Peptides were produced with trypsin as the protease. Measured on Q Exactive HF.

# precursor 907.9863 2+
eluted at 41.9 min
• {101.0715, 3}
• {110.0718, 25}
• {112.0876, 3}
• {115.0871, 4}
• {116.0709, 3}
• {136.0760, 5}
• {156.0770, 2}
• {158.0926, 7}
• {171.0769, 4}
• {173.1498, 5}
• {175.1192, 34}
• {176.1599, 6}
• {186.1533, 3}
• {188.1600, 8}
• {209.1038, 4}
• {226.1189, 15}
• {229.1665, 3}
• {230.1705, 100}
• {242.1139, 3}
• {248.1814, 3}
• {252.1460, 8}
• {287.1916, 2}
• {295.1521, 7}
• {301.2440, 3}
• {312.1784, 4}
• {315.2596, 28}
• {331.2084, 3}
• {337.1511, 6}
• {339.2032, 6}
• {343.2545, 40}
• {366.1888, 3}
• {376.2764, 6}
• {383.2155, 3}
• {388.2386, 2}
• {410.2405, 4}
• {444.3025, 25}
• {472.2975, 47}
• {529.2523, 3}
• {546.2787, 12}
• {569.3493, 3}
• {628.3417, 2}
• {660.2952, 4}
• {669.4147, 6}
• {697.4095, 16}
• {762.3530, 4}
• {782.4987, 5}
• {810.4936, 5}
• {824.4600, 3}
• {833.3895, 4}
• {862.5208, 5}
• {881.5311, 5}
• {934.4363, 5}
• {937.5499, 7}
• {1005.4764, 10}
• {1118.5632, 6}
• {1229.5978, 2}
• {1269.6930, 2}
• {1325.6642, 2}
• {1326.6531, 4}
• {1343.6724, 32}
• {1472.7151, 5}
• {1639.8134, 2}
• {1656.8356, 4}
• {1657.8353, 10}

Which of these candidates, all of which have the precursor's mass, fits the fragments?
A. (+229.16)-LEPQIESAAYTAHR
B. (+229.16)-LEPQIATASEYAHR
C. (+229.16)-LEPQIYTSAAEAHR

B, sequence (+229.16)-LEPQIATASEYAHR. Series b and y, matched ions: 12 for A, 18 for B and 12 for C.

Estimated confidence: firm
Peaks accounted for: [(101.07, "imm(Q)"), (110.07, "imm(H)"), (112.09, "imm(R-NH3)"), (136.08, "imm(Y)"), (158.09, "y1-NH3"), (175.12, "y1"), (209.10, "internal AH"), (226.12, "internal PQ"), (230.17, "cleaved tag"), (295.15, "y2-NH3"), (312.18, "y2"), (315.26, "a1"), (339.20, "internal PQI"), (343.25, "b1"), (366.19, "y3-NH3"), (383.22, "y3"), (410.24, "internal PQIA"), (444.30, "a2"), (472.30, "b2"), (529.25, "y4-NH3"), (546.28, "y4"), (569.35, "b3"), (669.41, "a4"), (697.41, "b4"), (762.35, "y6"), (782.50, "a5"), (810.49, "b5"), (833.39, "y7"), (881.53, "b6"), (934.44, "y8"), (1005.48, "y9"), (1118.56, "y10"), (1229.60, "y11-NH3"), (1269.69, "b10"), (1325.66, "y12-H2O"), (1326.65, "y12-NH3"), (1343.67, "y12"), (1472.72, "y13")]